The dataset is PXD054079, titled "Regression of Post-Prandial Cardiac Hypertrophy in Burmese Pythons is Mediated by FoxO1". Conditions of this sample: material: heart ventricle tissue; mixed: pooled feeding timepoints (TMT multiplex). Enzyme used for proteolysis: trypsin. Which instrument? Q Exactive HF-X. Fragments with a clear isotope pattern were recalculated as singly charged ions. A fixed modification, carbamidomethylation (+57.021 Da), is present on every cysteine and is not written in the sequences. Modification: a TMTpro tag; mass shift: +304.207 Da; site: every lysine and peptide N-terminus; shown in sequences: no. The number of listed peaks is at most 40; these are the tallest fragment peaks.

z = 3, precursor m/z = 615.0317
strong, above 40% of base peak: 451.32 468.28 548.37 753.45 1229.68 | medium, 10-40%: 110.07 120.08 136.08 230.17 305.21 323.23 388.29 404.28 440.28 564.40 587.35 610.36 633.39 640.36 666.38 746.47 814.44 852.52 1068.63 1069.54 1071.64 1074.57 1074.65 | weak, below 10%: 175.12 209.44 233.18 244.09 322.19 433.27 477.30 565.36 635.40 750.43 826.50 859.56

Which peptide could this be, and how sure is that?
- TAYLVIQDSPK - 0.99

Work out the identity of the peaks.
imm(Y) (136.08), intact tag (305.21), y(1) (451.32), b(2) (477.30), y(2) (548.37), y(3) (635.40), b(3) (640.36), y(4) (750.43), b(4) (753.45), b(5) (852.52)

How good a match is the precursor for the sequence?
The computed m/z is 615.0322; the error is therefore -0.8 ppm.